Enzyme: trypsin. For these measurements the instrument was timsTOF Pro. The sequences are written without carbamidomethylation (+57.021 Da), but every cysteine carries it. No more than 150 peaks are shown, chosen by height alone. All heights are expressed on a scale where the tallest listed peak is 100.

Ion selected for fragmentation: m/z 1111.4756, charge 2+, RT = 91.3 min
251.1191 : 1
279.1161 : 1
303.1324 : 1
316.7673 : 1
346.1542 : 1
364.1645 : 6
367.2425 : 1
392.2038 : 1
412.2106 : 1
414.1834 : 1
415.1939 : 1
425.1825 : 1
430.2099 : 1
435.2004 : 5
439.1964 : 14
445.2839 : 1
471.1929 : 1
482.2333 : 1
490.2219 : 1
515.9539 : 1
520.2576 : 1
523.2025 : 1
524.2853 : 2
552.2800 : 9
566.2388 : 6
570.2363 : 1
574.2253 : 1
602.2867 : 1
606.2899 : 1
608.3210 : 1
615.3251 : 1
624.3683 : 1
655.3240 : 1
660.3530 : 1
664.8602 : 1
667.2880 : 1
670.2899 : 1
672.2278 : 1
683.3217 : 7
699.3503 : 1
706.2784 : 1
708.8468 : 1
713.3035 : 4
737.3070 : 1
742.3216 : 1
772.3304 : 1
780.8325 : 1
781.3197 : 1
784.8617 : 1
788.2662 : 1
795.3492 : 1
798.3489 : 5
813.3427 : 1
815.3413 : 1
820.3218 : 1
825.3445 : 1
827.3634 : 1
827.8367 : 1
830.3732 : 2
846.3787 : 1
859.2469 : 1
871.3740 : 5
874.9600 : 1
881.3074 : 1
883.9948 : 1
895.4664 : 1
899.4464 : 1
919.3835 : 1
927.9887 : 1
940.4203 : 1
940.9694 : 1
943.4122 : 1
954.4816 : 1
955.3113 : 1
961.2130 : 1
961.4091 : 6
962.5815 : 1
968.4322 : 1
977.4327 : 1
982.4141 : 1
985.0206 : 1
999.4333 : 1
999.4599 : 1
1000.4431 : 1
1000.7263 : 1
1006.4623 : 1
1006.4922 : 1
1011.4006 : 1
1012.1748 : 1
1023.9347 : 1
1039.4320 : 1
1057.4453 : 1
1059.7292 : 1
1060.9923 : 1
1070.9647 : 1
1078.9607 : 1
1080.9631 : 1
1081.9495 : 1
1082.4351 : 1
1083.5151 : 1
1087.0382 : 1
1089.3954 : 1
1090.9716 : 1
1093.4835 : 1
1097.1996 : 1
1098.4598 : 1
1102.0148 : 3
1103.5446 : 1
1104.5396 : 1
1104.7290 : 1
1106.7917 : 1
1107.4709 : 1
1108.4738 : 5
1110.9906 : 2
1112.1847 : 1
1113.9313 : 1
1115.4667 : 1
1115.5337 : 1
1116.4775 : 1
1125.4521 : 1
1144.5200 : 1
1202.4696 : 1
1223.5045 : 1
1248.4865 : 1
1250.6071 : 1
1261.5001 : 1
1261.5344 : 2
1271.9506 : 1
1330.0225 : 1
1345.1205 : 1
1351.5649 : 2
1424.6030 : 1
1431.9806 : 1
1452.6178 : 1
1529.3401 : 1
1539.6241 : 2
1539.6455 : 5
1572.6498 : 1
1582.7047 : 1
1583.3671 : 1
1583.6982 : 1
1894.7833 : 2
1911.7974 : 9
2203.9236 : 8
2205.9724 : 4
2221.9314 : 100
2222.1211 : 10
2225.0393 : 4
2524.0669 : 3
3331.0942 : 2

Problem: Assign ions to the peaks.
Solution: precursor 2221.9314; b3 439.1964; y16 1911.7974; b4 552.2800; b5 683.3217; b7 961.4091; y3 364.1645; y5 566.2388; b8 1108.4738; b6 798.3489; y8 871.3740; y4 435.2004; y6 713.3035; a4 524.2853; b10 1351.5649; y16-NH3 1894.7833; y11 1261.5344; y13 1539.6241; y12 1424.6030; b11 1452.6178; b7-H2O 943.4122; y9 999.4333; y9-NH3 982.4141; b6-NH3 781.3197; y9 M+1 1000.4431; b9 1223.5045; a5 655.3240; y3-H2O 346.1542

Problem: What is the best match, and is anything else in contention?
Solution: FYQIMDYFDQTGFMACGK
Est. probability: 99%

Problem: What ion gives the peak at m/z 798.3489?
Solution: The peak at m/z 798.3489 is b6: the first 6 residues (FYQIMD), charge 1+.

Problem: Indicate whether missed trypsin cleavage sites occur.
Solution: Count: 0.

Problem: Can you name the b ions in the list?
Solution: b3, b4, b5, b6, b7, b8, b9, b10 and b11.